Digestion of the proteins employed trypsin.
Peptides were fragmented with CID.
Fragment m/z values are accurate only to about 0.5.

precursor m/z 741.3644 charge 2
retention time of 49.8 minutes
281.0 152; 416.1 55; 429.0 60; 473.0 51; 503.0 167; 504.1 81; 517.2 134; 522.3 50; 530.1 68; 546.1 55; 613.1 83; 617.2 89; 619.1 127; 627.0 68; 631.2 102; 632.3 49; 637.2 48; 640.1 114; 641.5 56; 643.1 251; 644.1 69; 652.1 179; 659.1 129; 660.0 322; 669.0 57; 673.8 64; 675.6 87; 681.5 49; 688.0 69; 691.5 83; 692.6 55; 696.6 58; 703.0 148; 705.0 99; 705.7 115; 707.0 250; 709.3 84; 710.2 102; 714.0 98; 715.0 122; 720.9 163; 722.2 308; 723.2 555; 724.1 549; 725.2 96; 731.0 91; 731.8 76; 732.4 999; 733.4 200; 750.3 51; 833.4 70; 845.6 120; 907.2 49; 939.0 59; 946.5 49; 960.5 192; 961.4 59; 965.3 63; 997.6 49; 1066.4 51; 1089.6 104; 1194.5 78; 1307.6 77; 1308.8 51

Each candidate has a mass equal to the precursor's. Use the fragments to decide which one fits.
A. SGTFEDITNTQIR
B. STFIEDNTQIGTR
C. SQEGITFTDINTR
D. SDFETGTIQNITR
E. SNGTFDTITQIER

Answer: A

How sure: 0.99
Annotated peaks: {"416.1": "y3", "517.2": "y4", "522.3": "b5", "619.1": "y10²⁺ or b6-H2O", "631.2": "y5", "632.3": "y5 isotope", "637.2": "b6", "750.3": "b7", "833.4": "b8-H2O", "845.6": "y7", "960.5": "y8", "961.4": "y8 isotope", "965.3": "b9", "1066.4": "b10", "1089.6": "y9", "1194.5": "b11", "1307.6": "b12"}